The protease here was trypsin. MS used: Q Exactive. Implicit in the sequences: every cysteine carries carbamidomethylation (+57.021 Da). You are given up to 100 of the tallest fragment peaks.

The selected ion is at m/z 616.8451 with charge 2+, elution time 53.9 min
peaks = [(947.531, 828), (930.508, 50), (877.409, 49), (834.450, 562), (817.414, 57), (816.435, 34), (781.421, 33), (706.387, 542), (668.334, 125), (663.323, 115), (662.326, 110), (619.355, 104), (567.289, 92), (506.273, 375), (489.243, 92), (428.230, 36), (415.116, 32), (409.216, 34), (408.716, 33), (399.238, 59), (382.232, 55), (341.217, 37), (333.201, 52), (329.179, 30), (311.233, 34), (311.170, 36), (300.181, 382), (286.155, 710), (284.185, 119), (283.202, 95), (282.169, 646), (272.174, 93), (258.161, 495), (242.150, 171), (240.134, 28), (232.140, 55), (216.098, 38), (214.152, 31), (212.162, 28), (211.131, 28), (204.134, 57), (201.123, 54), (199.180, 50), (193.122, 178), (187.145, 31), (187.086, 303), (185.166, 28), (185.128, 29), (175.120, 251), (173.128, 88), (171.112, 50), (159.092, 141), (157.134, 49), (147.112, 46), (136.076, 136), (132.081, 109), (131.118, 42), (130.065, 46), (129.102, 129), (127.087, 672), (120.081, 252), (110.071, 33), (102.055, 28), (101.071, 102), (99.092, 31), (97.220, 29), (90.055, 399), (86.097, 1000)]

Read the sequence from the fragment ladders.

Precursor: m/z 616.8451; charge: 2+; neutral mass: 1231.676 Da.

y series, C-terminal end first, starting from the mass of water plus a proton (19.018):
y1 175.120: +156.102 = R
y3 409.216: +234.096 = a gap, perhaps A + Y, or F + S, or H + P
y4 506.273: +97.057 = P
y5 619.355: +113.082 = L/I
y6 706.387: +87.032 = S
y7 834.450: +128.063 = Q
y8 947.531: +113.081 = L/I
End of the y ladder to MH+: 285.15 = a gap, perhaps E + R, or V + W

b series, N-terminal residue first, counted from a proton (1.007):
b2 286.155: +285.148 = a gap, perhaps E + R, or V + W
b3 399.238: +113.083 = L/I

Partial sequence: <gap 285.148>LQSLP<gap 234.096>R. Each L may be isoleucine.

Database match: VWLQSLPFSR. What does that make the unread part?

- VW: calculated 285.148, observed 285.148
- FS: calculated 234.100, observed 234.096
The peptide's calculated mass is 1231.671 Da.

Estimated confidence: 0.99
Fragment matches: 86.097 = Imm-L/I | 101.071 = Imm-Q | 120.081 = Imm-F | 159.092 = Imm-W | 173.128 = int. SL-CO | 175.120 = y1 | 201.123 = int. SL | 216.098 = int. QS | 242.150 = int. LQ | 258.161 = a2 | 286.155 = b2 | 311.170 = int. LQS-H2O | 329.179 = int. LQS | 399.238 = b3 | 408.716 = y7-H2O++ | 409.216 = y3 | 428.230 = int. WLQ | 489.243 = y4-NH3 | 506.273 = y4 | 619.355 = y5 | 706.387 = y6 | 816.435 = y7-H2O | 817.414 = y7-NH3 | 834.450 = y7 | 930.508 = y8-NH3 | 947.531 = y8